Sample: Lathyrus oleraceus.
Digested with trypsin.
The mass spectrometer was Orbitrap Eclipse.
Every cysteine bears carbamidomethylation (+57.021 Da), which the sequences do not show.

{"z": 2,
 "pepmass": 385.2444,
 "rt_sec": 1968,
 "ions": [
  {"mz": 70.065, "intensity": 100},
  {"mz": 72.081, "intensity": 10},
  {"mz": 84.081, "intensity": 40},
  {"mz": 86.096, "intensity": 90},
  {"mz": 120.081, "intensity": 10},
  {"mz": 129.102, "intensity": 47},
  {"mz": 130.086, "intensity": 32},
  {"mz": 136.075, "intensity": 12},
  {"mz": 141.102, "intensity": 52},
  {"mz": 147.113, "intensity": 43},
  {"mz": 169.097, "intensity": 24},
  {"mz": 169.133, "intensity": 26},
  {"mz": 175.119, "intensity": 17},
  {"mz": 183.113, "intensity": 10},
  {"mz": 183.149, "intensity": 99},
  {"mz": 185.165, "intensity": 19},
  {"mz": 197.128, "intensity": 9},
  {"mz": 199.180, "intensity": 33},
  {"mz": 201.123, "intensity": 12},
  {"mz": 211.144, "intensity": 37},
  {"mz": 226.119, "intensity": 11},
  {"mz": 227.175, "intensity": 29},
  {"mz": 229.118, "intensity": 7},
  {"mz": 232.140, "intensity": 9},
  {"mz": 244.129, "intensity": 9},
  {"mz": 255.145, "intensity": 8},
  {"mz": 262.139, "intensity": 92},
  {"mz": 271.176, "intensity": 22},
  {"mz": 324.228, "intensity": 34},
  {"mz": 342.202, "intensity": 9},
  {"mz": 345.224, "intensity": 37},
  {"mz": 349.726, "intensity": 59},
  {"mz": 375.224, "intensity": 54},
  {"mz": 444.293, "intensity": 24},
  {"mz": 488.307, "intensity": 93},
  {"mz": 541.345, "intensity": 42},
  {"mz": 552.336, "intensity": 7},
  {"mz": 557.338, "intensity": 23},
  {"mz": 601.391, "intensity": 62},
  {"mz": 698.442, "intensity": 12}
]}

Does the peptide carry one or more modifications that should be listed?
No reportable modification.

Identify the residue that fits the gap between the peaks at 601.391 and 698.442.
The observed gap, 97.051, agrees with the residue mass of proline (P), 97.053.

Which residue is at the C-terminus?
That is lysine (K).

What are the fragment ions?
y1+ at 147.113, y2+ at 262.139, y3+ at 375.224, y4+ at 488.307, y5+ at 601.391, y6+ at 698.442, y6++ at 349.726, b2+ at 169.097, y1-H2O+ at 129.102, y1-NH3+ at 130.086, y2-H2O+ at 244.129, a2+ at 141.102, int. PI-CO at 183.149, int. IL-CO at 199.180, int. ID-CO at 201.123, int. PI at 211.144, int. IL at 227.175, int. ID at 229.118, int. PIL at 324.228, int. LID at 342.202, int. PILID at 552.336, Imm-P at 70.065, Imm-K-NH3 at 84.081, Imm-L/I at 86.096

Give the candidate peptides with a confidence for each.
APILIDK
Certainty: confident